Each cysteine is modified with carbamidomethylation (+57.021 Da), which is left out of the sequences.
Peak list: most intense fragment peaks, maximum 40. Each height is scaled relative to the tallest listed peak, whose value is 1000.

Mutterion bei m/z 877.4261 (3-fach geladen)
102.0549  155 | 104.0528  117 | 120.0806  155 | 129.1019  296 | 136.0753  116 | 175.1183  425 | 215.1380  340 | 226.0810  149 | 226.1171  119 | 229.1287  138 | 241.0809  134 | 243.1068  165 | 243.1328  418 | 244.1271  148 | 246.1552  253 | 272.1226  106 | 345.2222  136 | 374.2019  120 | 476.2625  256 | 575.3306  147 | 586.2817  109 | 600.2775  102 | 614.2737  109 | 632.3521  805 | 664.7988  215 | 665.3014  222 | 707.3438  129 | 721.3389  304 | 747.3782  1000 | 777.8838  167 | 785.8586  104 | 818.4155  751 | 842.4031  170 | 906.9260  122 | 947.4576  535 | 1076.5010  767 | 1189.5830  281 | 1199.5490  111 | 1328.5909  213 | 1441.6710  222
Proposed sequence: IENQEGVDKADEIIEEADGVMVAR
P(correct): 99%
Molecular formula: C109H180N30O43S
Theoretical neutral mass: 2629.2541 Da
Precursor mass error: +0.9 ppm
Explained intensity: 87%
Backbone bonds with an ion: 15 of 23
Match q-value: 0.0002
Source protein: Pyruvate kinase (Bma-pyk-1, A0A0K0JAY7)
Position in protein: 296-319
Taxon: Brugia malayi
Precursor neutral mass: 2629.256 Da
Residues the ladder does not order: I1-E2, N3-E5, G6-D11
Assignments:
- 175.1183: y(1)
- 246.1552: y(2)
- 345.2222: y(3)
- 476.2625: y(4)
- 575.3306: y(5)
- 632.3521: y(6)
- 747.3782: y(7)
- 818.4155: y(8)
- 947.4576: y(9)
- 1076.5010: y(10)
- 1189.5830: y(11)
- 243.1328: b(2)
- 614.2737: b(5)
- 1199.5490: b(11)
- 600.2775: b(11)++
- 1328.5909: b(12)
- 664.7988: b(12)++
- 1441.6710: b(13)
- 721.3389: b(13)++
- 777.8838: b(14)++
- 842.4031: b(15)++
- 906.9260: b(16)++
- 229.1287: y(2)-NH3
- 215.1380: a(2)
- 586.2817: a(5)
- 243.1068: NQ internal
- 244.1271: DK internal
- 272.1226: GVD internal
- 102.0549: imm(E)
- 104.0528: imm(M)
- 665.3014: b(12)++ isotope

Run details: The sample under study is from Brugia malayi. The sample: material: whole worms; time: adult male; treatment: PNGase F deglycosylation in 18O water; extract: total tryptic peptides (no enrichment). Protease used: trypsin. MS used: Q Exactive.